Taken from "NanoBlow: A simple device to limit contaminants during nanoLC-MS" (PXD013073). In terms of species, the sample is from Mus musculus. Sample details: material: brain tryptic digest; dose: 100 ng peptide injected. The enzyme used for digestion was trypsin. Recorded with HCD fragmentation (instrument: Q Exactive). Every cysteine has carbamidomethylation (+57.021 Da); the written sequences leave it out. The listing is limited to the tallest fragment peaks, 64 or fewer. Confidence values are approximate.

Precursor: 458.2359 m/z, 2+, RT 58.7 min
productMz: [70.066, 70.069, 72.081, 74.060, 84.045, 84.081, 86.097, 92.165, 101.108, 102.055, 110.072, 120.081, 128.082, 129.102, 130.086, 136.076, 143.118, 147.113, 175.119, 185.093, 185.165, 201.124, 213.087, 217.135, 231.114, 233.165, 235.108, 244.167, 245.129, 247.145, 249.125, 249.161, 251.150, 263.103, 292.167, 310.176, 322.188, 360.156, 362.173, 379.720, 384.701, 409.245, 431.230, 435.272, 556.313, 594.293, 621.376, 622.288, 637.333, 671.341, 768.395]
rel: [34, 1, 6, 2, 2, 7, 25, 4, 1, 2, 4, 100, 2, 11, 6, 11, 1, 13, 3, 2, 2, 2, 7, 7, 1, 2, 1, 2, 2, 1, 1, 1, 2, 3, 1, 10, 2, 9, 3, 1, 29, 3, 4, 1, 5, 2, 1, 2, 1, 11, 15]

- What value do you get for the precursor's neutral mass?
  With 1.00728 as the proton mass, (m/z − 1.00728) × 2 = 914.457 Da.

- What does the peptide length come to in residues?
  Its length is 7 residues.

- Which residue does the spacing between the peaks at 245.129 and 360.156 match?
  For a gap of 115.027, the match is aspartate (D), with residue mass 115.027.

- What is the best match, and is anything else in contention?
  {"FPDFVYK": "99%"}

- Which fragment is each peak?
  70.07 [immonium P]; 72.08 [immonium V]; 84.08 [immonium K-NH3]; 101.11 [immonium K]; 120.08 [immonium F]; 129.10 [y1-H2O]; 130.09 [y1-NH3]; 136.08 [immonium Y]; 147.11 [y1]; 185.09 [internal PD-CO]; 213.09 [internal PD]; 217.14 [a2]; 235.11 [internal DF-CO]; 245.13 [b2]; 247.15 [internal FV]; 263.10 [internal DF]; 292.17 [y2-H2O]; 310.18 [y2]; 360.16 [b3]; 362.17 [internal DFV]; 384.70 [y6++]; 409.25 [y3]; 556.31 [y4]; 622.29 [internal PDFVY]; 671.34 [y5]; 768.40 [y6]

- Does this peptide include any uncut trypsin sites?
  None were missed.

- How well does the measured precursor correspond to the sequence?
  Against the calculated m/z of 458.2342, the error is +3.8 ppm.

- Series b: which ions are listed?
  b2 and b3.